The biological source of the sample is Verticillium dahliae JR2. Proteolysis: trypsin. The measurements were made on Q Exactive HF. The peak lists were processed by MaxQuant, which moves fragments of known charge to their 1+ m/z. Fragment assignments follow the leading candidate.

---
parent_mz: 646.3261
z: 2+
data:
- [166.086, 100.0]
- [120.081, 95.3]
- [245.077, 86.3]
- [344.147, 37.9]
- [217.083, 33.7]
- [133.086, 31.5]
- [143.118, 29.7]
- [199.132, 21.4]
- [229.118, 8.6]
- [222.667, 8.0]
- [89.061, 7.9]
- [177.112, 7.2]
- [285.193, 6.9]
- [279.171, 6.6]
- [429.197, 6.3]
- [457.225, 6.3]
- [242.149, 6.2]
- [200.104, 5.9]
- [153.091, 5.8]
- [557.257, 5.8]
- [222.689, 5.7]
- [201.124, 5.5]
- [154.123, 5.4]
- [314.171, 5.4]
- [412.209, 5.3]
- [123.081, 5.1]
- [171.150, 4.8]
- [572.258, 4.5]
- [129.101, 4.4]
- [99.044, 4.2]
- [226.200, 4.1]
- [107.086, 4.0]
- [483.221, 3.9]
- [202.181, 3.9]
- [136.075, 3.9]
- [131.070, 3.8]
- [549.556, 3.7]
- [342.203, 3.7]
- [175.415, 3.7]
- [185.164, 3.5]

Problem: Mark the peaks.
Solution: 166.09 y1 | 279.17 y2 | 245.08 b2 | 344.15 b3 | 457.23 b4 | 572.26 b5 | 217.08 a2 | 200.10 internal-AAG | 201.12 internal-EV-CO | 229.12 internal-EV | 242.15 internal-AGI | 314.17 internal-LEA | 342.20 internal-EVI | 429.20 internal-DLEA | 120.08 immonium F

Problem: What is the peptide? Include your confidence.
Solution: DEVIDLEAAGIF (prob. 99%)

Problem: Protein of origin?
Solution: 5-methyltetrahydropteroyltriglutamate--homocysteine S-methyltransferase (BJF96_g7492, A0A2J8FR33), residues 593 to 604.